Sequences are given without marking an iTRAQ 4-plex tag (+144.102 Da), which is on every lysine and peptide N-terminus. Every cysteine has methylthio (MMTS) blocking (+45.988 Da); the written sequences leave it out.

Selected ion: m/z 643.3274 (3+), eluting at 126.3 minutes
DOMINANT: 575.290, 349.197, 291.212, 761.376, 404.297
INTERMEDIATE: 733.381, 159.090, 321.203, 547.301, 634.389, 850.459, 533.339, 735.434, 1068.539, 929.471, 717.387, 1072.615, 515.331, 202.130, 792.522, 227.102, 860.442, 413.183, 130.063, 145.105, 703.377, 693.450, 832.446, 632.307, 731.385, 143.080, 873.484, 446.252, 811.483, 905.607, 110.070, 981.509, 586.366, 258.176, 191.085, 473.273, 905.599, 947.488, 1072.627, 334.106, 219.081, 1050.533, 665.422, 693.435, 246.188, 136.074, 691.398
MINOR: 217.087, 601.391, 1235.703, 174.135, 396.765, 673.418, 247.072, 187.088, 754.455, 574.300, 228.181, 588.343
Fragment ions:
  291.212 y1 +K
  404.297 y2 +L
  533.339 y3 +E
  634.389 y4 +T
  735.434 y5 +T
  850.459 y6 +D
  981.509 y7 +M
  1068.539 y8 +S
  202.130 b1 +G
  349.197 b2 +F
  446.252 b3 +P
  575.290 b4 +E
  761.376 b5 +W
  860.442 b6 +V
  947.488 b7 +S
  515.331 y3-H2O
  832.446 y6-H2O
  1050.533 y8-H2O
  929.471 b7-H2O
  174.135 a1
  321.203 a2
  547.301 a4
  733.381 a5
  227.102 PE internal
  247.072 MD internal
  334.106 SMD internal
  413.183 PEW internal
  159.090 W immonium
First choice: GFPEWVSMDTTELK
Estimated confidence: firm
Elemental formula: C82[13C]6H134N18[15N]2O26S
Calculated mass: 1926.9641 Da
Cleavages seen: 13 of 13
Taxon: Acidithiobacillus ferrooxidans
Neutral mass: 1926.960 Da

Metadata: Origin (species): Acidithiobacillus ferrooxidans ATCC 53993. Experimental condition: strain: ATCC 53993; material: cells; itraq mix: control (114), adapted to 100 mM CdSO4 (115), 60 min shock in 75 mM CdSO4 (116). The sample was digested using trypsin. Analysis was carried out on TripleTOF 5600.